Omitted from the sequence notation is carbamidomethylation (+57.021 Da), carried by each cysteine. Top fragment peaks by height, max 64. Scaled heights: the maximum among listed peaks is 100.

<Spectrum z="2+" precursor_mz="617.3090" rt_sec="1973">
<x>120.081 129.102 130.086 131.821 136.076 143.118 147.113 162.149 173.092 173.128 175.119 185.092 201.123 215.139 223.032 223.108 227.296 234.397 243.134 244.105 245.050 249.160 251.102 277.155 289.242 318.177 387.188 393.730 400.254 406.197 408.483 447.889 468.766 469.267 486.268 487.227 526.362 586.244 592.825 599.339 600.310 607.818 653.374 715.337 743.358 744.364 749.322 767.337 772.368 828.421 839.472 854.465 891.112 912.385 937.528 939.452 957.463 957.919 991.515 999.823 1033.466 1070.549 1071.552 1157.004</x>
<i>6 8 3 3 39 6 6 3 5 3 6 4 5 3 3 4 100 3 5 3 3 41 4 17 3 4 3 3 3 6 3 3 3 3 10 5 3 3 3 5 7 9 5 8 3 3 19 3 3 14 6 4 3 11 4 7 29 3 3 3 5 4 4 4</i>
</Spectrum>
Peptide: YLELDNPAGNK
P(correct): 99%
Precursor mass error: -0.2 ppm | Intensity explained: 41% | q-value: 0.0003 | Precursor neutral mass: 1232.603 Da
Fragment assignments: 147.113 -> y1; 318.177 -> y3; 486.268 -> y5; 600.310 -> y6; 715.337 -> y7; 828.421 -> y8; 957.463 -> y9; 1070.549 -> y10; 277.155 -> b2; 406.197 -> b3; 129.102 -> y1-H2O; 130.086 -> y1-NH3; 939.452 -> y9-H2O; 249.160 -> a2; 136.076 -> immonium Y; 1071.552 -> y10 isotope

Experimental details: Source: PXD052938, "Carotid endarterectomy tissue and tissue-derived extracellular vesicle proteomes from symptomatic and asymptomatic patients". Biological source: Homo sapiens. The peptides come from proteins digested with trypsin. Measured on Orbitrap Exploris 480 (HCD).